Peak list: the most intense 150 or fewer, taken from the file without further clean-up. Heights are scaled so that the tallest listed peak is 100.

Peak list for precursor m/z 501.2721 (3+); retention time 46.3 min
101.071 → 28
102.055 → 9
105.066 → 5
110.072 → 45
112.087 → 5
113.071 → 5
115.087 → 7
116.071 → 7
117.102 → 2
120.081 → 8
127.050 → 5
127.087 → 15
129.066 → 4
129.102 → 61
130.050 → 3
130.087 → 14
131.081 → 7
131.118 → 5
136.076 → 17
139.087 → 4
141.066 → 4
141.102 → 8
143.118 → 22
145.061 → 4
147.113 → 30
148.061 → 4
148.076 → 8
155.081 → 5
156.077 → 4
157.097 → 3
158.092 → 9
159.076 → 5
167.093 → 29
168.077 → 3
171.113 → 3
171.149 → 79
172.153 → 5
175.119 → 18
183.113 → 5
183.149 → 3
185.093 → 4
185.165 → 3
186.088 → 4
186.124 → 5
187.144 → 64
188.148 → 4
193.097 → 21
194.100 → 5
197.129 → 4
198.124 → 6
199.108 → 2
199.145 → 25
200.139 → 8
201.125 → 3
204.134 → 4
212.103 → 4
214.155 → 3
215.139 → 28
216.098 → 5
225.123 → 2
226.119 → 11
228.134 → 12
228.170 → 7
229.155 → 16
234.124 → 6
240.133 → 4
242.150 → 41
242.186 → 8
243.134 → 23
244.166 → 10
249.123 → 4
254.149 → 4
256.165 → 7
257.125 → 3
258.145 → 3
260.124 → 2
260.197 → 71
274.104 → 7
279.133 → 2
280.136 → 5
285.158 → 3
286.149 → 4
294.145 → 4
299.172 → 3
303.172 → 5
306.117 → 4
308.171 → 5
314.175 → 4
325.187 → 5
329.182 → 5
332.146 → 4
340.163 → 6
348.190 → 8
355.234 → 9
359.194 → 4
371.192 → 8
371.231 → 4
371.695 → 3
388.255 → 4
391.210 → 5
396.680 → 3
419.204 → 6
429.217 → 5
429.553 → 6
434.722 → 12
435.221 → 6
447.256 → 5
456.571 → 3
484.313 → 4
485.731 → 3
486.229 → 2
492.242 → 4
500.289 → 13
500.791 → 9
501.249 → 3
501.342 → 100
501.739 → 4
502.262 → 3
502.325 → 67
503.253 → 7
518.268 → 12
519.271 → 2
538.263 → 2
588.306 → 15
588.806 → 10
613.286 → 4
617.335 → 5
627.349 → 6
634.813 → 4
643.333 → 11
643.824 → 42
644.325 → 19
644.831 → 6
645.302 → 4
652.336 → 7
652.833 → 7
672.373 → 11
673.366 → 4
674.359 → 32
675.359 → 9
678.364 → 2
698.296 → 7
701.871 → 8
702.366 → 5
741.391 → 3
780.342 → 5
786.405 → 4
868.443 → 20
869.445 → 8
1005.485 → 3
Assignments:
  175.119 y1+
  518.268 y5+
  617.335 y6+
  674.359 y7+
  868.443 y8+
  434.722 y8++
  503.253 y9++
  588.306 y11++
  652.336 y12++
  701.871 y13++
  199.145 b2+
  158.092 y1-NH3+
  286.149 y3-NH3+
  643.333 y12-H2O++
  643.824 y12-NH3++
  171.149 a2+
  257.125 internal QAG
  285.158 internal VQG
  299.172 internal QGL
  308.171 internal GLH
  101.071 immonium Q
  110.072 immonium H
  112.087 immonium R-NH3
  172.153 a2+ 13C
  435.221 y8++ 13C
  519.271 y5+ 13C
  588.806 y11++ 13C
  644.325 y12-NH3++ 13C
  644.831 y12-NH3++ 13C2
  652.833 y12++ 13C
  675.359 y7+ 13C
  702.366 y13++ 13C
  869.445 y8+ 13C
Possible peptides:
  VVQGLHH[Carbamidomethyl]GVSQAGR (medium, 75%)
  something else (very low, 25%)

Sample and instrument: The sample comes from Homo sapiens. The sample: material: skin stratum corneum (tape strip); clinical group: actinic keratosis lesion. The proteins had been digested by trypsin. MS2 spectra: HCD, acquired on Q Exactive.